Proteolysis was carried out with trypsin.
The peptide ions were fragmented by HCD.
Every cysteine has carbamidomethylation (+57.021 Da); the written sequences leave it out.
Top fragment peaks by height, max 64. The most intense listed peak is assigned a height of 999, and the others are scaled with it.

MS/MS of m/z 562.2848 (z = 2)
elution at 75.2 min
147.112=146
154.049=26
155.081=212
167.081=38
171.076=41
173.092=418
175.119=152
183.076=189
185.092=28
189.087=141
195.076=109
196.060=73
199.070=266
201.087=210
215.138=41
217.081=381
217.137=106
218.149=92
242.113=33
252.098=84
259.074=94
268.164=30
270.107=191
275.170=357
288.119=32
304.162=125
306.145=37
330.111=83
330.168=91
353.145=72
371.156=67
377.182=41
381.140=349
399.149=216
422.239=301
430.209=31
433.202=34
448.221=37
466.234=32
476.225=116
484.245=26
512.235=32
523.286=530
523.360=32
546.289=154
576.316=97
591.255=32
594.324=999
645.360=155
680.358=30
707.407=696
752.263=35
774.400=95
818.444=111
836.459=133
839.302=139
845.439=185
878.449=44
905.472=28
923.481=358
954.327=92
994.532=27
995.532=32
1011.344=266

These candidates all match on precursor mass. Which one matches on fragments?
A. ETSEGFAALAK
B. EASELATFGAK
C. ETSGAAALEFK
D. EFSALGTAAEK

B

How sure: 99%
Peak labels: y6 594.32; y7 707.41; y5 523.29; a2 173.09; internal SE 217.08; y9 923.48; y3 275.17; y4 422.24; internal SE-18 199.07; b4-18 399.15; b2 201.09; b3-18 270.11; b2-18 183.08; y1 147.11; internal SE-28 189.09; y8-18 818.44; y6-18 576.32; y2 218.15; internal SEL 330.17; internal ATFG 377.18; internal TFG 306.15; b5-18 512.24; b3 288.12; y9-18 905.47